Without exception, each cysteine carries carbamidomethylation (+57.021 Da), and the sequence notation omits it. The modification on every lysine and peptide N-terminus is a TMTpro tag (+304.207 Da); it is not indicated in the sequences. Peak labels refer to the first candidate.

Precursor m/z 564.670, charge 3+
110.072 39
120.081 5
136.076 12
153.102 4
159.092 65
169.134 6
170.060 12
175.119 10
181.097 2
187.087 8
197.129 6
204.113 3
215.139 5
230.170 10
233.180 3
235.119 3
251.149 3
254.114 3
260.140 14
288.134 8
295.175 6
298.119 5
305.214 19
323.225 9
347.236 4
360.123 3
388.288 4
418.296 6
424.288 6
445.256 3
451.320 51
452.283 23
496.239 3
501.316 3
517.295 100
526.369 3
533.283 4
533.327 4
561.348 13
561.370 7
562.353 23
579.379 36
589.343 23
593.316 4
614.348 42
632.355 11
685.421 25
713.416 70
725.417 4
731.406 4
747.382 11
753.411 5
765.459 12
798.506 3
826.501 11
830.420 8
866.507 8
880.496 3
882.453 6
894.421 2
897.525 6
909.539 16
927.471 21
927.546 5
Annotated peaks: 451.320 [y1] | 579.379 [y2] | 765.459 [y3] | 866.507 [y4] | 517.295 [b2] | 614.348 [b3] | 713.416 [b4] | 826.501 [b5] | 927.546 [b6] | 561.370 [y2-H2O] | 562.353 [y2-NH3] | 909.539 [b6-H2O] | 685.421 [a4] | 798.506 [a5] | 169.134 [PV-CO internal] | 197.129 [PV internal] | 215.139 [IT internal] | 260.140 [TW-CO internal] | 288.134 [TW internal] | 159.092 [imm(W)] | 305.214 [intact tag]
Ranked matches:
- PDPVITWQK	near certain
Formula: C67[13C]14H128N14[15N]4O20
Monoisotopic mass: 1690.9903 Da
Share of listed intensity explained: 62%
Backbone bonds with an ion: 7 of 8
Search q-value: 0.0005
Source protein: Titin (TTN, Q8WZ42)
Observed mass: 1690.988 Da
Order taken from the database: P1-D2

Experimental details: Material from Homo sapiens was analysed. Digestion was done with trypsin. Acquired on Q Exactive HF-X. Charge deconvolution was applied to those fragments whose charge was readable.